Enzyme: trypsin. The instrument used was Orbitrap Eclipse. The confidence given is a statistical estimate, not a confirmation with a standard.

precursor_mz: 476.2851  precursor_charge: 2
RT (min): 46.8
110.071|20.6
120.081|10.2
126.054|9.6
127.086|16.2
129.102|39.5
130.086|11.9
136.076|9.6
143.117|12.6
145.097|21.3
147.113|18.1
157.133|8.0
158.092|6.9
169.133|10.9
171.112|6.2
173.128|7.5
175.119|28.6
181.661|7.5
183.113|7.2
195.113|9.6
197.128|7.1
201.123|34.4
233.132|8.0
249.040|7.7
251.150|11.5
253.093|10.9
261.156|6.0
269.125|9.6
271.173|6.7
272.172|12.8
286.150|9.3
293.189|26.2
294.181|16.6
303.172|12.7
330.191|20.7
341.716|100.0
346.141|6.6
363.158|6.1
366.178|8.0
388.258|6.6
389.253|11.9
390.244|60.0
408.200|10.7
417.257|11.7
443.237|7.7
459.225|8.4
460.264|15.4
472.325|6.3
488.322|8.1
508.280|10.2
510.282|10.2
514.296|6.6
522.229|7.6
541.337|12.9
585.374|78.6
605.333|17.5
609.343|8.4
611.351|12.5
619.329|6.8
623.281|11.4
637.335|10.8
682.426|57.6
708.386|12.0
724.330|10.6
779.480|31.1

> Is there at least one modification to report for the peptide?
No, none to report.

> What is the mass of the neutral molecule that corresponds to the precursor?
Neutral mass: 950.556 Da; formula: (m/z − 1.00728) × 2.

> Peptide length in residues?
Length: 9 residues.

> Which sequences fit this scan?
TAPPPVLTR (prob. 99%)

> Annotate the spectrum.
145.10 = a2; 158.09 = y1-NH3; 169.13 = int(PV-CO); 175.12 = y1; 195.11 = int(PP); 197.13 = int(PV); 293.19 = y5^2+; 294.18 = int(PPV); 341.72 = y6^2+; 389.25 = y3; 390.24 = y7^2+; 488.32 = y4; 585.37 = y5; 682.43 = y6; 779.48 = y7

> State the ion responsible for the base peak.
Peak at m/z 341.716, assigned y6^2+: the last 6 residues (PPVLTR), charge 2+.